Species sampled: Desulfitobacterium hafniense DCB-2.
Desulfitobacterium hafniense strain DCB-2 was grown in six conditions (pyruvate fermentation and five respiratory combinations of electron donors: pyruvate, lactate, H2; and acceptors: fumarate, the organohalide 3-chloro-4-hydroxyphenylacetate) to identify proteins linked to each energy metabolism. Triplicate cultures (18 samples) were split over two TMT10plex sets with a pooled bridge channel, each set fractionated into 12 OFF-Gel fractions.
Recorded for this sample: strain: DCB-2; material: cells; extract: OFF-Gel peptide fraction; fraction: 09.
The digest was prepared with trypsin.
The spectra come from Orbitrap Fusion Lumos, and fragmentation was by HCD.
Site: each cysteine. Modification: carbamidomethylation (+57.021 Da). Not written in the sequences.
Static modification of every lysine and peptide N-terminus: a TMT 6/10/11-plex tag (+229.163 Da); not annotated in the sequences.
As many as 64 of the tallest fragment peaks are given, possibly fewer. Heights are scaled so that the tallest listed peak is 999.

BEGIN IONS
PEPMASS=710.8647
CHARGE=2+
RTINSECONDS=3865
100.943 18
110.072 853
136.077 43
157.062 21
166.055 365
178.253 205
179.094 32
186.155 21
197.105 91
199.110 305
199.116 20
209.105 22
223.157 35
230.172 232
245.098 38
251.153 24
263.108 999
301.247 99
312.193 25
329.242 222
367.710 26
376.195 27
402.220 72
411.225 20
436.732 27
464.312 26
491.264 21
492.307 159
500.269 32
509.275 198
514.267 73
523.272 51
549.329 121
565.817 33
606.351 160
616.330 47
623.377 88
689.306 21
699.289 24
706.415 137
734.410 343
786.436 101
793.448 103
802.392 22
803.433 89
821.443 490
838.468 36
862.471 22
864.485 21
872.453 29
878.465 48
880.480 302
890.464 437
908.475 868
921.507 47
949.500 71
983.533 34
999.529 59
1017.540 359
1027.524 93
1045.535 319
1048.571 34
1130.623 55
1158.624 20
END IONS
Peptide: VYGGQSSHIPM[Oxidation]
Assignment confidence: 80%
Other possibilities: VYGGQSSHIP[Oxidation]M (confidence 20%)
The site of the modification is ambiguous.
Protein: Protein translocase subunit SecY (secY, B8G1Y6)
Location: 249-259
Taxon: Desulfitobacterium hafniense
Precursor neutral mass: 1419.715 Da
Annotation for the first candidate: 110.072 = immonium H | 136.077 = immonium Y | 166.055 = y1 | 199.110 = y2-CH4SO | 223.157 = int HI-CO | 230.172 = intact tag | 245.098 = y2-H2O | 251.153 = int HI | 263.108 = y2 | 301.247 = a1 | 312.193 = y3-CH4SO | 329.242 = b1 | 376.195 = y3 | 464.312 = a2 | 492.307 = b2 | 514.267 = b8-H2O++ | 523.272 = b8++ | 549.329 = b3 | 606.351 = b4 | 706.415 = a5 | 734.410 = b5 | 793.448 = a6 | 803.433 = b6-H2O | 821.443 = b6 | 880.480 = a7 | 890.464 = b7-H2O | 908.475 = b7 | 1017.540 = a8 | 1027.524 = b8-H2O | 1045.535 = b8 | 1130.623 = a9 | 1158.624 = b9